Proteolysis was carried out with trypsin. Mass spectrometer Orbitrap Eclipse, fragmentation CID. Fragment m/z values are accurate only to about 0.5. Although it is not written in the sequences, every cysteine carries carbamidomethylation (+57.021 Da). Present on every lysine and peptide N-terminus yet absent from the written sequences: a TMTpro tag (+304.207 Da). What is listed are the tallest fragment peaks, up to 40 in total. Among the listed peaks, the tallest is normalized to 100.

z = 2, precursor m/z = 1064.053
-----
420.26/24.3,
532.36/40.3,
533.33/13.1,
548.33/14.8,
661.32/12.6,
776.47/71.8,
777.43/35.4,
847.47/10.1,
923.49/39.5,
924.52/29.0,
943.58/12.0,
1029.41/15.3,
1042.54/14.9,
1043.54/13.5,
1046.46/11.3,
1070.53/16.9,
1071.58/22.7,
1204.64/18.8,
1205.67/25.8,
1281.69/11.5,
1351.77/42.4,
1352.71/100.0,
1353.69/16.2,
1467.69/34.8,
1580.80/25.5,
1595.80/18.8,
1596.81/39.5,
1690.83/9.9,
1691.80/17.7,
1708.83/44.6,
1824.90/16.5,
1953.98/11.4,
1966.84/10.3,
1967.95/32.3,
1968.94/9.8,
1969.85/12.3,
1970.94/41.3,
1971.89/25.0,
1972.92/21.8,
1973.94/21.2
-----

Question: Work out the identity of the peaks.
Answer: 420.26 [b1], 532.36 [y4], 533.33 [y4 13C], 548.33 [b2], 661.32 [b3], 776.47 [b4], 777.43 [b4 13C], 847.47 [y7], 923.49 [b5], 924.52 [b5 13C], 943.58 [y8-NH3], 1042.54 [a6], 1070.53 [b6], 1204.64 [y10], 1351.77 [y11], 1595.80 [b11], 1690.83 [y14-NH3]

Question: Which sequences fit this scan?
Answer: DQLDFFPLTVDVEER 99%

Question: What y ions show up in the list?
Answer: y4, y7, y10 and y11.

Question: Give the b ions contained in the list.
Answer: b1, b2, b3, b4, b5, b6 and b11.

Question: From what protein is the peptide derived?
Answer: Polyribonucleotide nucleotidyltransferase (pnp, A0ABY3WHJ1), residues 59 to 73.

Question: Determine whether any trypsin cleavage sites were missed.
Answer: No, none.